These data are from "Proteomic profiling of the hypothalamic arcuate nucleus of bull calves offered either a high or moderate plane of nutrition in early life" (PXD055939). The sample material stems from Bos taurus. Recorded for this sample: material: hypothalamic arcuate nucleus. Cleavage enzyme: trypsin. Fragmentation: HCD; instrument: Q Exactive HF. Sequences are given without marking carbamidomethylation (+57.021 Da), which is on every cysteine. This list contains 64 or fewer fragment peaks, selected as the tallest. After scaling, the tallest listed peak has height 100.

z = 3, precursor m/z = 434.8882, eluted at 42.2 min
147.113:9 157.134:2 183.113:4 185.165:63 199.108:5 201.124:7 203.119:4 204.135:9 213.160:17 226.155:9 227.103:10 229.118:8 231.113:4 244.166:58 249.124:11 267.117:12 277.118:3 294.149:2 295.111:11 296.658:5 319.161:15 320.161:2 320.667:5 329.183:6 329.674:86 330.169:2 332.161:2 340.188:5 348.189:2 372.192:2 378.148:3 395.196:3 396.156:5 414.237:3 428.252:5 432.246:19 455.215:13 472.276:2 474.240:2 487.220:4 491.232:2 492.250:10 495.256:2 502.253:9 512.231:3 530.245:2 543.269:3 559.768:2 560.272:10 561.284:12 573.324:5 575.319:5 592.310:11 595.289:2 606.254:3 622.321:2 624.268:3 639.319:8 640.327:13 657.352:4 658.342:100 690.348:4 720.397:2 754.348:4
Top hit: LADPERDMSLR, 90%
Monoisotopic mass: 1301.6398 Da; Intensity explained: 2%; Cleavages seen: 3 of 10; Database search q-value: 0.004; Species: Bos taurus; Order not fixed by the main ion series: P4-R11
Fragment assignments:
502.253 y8++
559.768 y9++
595.289 y10++
157.134 a2+